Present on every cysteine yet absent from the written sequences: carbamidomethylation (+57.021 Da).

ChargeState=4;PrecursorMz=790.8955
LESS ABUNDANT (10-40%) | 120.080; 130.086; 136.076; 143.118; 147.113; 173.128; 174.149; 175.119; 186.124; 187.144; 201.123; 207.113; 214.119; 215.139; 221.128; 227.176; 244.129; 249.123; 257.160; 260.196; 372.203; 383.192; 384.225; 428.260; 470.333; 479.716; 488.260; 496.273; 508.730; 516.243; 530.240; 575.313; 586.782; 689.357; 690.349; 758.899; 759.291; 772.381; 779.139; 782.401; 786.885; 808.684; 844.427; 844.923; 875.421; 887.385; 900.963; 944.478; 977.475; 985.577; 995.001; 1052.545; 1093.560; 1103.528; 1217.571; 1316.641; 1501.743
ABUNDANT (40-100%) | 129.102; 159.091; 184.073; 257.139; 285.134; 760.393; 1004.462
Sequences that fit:
  HFTEEDKATITSLWGKVNVEDAGGETLGR (confidence 99%)
Chemical formula: C137H214N38O48
Calculated monoisotopic mass: 3159.5473 Da
Error: +1.8 ppm
Explained intensity: 57%
Measured neutral mass: 3159.553 Da
Stretches of unproven order: H1-F2, T3-D6, W14-K16, E25-G28
Fragment annotation: 175.119 is y1 | 575.313 is y5 | 689.357 is y7 | 760.393 is y8 | 875.421 is y9 | 1004.462 is y10 | 1103.528 is y11 | 1217.571 is y12 | 1316.641 is y13 | 844.427 is y16 2+ | 900.963 is y17 2+ | 944.478 is y18 2+ | 995.001 is y19 2+ | 285.134 is b2 | 759.291 is b6 | 887.385 is b7 | 479.716 is b8 2+ | 530.240 is b9 2+ | 586.782 is b10 2+ | 428.260 is y4-H2O | 1093.560 is y21-NH3 2+ | 257.139 is a2 | 173.128 is int. SL-CO | 186.124 is int. GK | 187.144 is int. TI-CO | 201.123 is int. SL | 214.119 is int. VN | 215.139 is int. TI | 221.128 is int. FT-CO | 244.129 is int. DK | 249.123 is int. FT | 372.203 is int. WGK | 120.080 is Imm-F | 159.091 is Imm-W | 844.923 is y16 2+ iso1

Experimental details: Sample: Homo sapiens. Sample details: clinical group: histologically normal; time: fetal; material: testis; extract: basic reversed-phase peptide fractionation; method: basic reversed-phase fractionation, LTQ Orbitrap Elite; fraction: 11. Acquired with HCD fragmentation.